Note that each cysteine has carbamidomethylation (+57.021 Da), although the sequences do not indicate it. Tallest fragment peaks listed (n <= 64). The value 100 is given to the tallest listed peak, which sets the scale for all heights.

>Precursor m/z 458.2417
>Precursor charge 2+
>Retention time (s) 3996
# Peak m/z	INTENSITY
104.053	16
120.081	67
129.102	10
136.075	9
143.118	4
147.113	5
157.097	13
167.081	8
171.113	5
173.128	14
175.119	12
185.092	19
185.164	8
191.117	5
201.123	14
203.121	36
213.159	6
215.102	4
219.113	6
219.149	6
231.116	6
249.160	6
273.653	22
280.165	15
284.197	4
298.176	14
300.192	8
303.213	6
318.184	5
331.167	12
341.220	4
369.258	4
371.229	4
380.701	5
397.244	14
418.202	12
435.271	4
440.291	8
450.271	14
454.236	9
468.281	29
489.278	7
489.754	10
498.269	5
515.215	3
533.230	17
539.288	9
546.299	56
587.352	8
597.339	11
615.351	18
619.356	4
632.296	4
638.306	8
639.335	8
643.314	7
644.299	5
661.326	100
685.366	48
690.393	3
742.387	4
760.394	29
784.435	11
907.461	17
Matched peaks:
mz,ion
175.119,y1 +R
435.271,y3 +LF
685.366,y5 +SY
784.435,y6 +V
231.116,b2 +MV
203.121,a2
104.053,imm(M)
120.081,imm(F)
136.075,imm(Y)
Match: MVSYLFR - likely, 80%
Precursor neutral mass: 914.469 Da

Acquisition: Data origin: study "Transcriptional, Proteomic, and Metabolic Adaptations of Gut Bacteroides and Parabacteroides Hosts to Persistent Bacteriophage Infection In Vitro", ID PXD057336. The sample was digested using trypsin. Data were collected with HCD fragmentation on Orbitrap Exploris 480.